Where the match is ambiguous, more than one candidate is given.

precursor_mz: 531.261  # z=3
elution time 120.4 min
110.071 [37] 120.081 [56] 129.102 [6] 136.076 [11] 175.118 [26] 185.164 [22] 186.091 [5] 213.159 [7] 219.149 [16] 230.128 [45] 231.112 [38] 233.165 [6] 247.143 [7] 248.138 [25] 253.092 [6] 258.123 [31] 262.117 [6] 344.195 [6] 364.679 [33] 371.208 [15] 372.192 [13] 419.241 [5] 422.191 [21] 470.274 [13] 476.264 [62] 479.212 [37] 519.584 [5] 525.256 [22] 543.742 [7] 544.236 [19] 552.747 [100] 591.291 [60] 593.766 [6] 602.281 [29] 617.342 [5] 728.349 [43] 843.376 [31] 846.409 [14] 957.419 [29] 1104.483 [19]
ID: QFIVFNDHDGLMR (confidence 99%)
Formula: C71H106N20O20S | Theoretical neutral mass: 1590.7613 Da | Explained intensity: 87% | Residues the ladder does not order: Q1-I3, L11-M12
Peak identities:
110.071 [37][Imm-H] 120.081 [56][Imm-F] 129.102 [6][unassigned] 136.076 [11][unassigned] 175.118 [26][y1] 185.164 [22][int. IV-CO] 186.091 [5][unassigned] 213.159 [7][int. IV] 219.149 [16][int. VF-CO] 230.128 [45][unassigned] 231.112 [38][unassigned] 233.165 [6][unassigned] 247.143 [7][int. VF] 248.138 [25][a2] 253.092 [6][int. DH] 258.123 [31][b2-H2O] 262.117 [6][int. FN] 344.195 [6][unassigned] 364.679 [33][y6^2] 371.208 [15][b3-H2O] 372.192 [13][b3-NH3] 419.241 [5][y3] 422.191 [21][y7^2] 470.274 [13][b4-H2O] 476.264 [62][y4] 479.212 [37][y8^2] 519.584 [5][unassigned] 525.256 [22][prec-H2O^3] 543.742 [7][y9-H2O^2] 544.236 [19][y9-NH3^2] 552.747 [100][y9^2] 591.291 [60][y5] 593.766 [6][y10-NH3^2] 602.281 [29][y10^2] 617.342 [5][b5-H2O] 728.349 [43][y6] 843.376 [31][y7] 846.409 [14][b7-H2O] 957.419 [29][y8] 1104.483 [19][y9]

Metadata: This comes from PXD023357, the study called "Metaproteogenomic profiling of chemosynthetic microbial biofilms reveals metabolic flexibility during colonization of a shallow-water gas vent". For digestion, trypsin was used.